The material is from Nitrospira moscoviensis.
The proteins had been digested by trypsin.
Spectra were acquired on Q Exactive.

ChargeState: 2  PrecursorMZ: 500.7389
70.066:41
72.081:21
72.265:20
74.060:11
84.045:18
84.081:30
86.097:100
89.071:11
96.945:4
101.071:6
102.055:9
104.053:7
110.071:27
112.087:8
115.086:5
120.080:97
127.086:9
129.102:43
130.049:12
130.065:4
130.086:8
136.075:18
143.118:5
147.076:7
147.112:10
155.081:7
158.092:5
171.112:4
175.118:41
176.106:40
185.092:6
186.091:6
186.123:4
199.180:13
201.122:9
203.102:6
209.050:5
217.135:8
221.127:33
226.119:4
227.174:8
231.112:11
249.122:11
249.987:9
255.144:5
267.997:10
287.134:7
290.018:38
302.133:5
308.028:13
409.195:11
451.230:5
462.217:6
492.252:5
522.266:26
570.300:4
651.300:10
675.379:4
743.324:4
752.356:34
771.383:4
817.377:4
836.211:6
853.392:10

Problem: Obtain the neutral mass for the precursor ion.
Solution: 999.463 Da, obtained as 2 × (m/z − 1.00728).

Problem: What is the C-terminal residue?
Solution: It is arginine (R).

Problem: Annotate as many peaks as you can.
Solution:
mz,ion
74.060,imm. T
84.045,imm. E-H2O
102.055,imm. E
112.087,imm. R-NH3
120.080,imm. F
158.092,y1-NH3
175.118,y1
221.127,a2
231.112,b2-H2O
249.122,b2
287.134,y2-NH3
302.133,internal-TEA
451.230,y3
522.266,y4
651.300,y5
752.356,y6
853.392,y7

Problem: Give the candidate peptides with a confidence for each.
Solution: FTTEAFER [0.99]

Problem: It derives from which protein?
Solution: DNA-directed RNA polymerase subunit alpha (rpoA, A0A0K2G9L2), residues 28 to 35.

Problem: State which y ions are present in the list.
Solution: y1, y3, y4, y5, y6 and y7.